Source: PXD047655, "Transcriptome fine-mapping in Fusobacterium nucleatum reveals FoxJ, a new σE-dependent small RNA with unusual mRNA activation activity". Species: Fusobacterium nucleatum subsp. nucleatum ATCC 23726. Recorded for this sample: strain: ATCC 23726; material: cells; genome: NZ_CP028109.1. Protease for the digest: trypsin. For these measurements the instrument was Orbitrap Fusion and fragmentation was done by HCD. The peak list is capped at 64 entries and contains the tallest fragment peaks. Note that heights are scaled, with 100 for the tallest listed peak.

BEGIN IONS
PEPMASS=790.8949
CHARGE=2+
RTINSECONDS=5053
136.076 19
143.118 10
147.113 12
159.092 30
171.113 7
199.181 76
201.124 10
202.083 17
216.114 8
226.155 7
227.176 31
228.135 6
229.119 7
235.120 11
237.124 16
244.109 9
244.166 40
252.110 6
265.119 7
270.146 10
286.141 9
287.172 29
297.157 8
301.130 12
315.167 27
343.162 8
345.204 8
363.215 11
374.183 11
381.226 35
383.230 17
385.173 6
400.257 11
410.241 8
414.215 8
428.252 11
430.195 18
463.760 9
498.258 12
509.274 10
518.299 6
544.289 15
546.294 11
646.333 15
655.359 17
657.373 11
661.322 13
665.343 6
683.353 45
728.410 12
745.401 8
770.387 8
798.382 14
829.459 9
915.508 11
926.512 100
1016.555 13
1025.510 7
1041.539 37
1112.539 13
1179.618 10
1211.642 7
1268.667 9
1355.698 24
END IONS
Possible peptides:
#1 GTGWYTGIVHNTFK: firm, 99%
PTMs: none | Molecular formula: C74H105N19O20 | Monoisotopic mass: 1579.7783 Da | Error: -1.9 ppm | Backbone bonds with an ion: 8 of 13 | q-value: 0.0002 | Stretches of unproven order: G1-G3, G7-I8, N11-F13
Explained peaks: {"y11++": 683.35, "W immonium": 159.09, "Y immonium": 136.08, "y5": 646.33, "y9": 1016.56, "y1": 147.11, "y8": 915.51, "y10": 1179.62, "y4": 509.27, "y6": 745.40}
Probable co-eluting peptide: LLSGGIDPTALYHPK/2 at m/z 791.44, with b2 227.18, y2 244.17, y3 381.23, b5 428.25, y4 544.29, y5 657.37, y6 728.41, y7 829.46, y8 926.51, y9 1041.54, y11 1211.64, y12 1268.67, y13 1355.70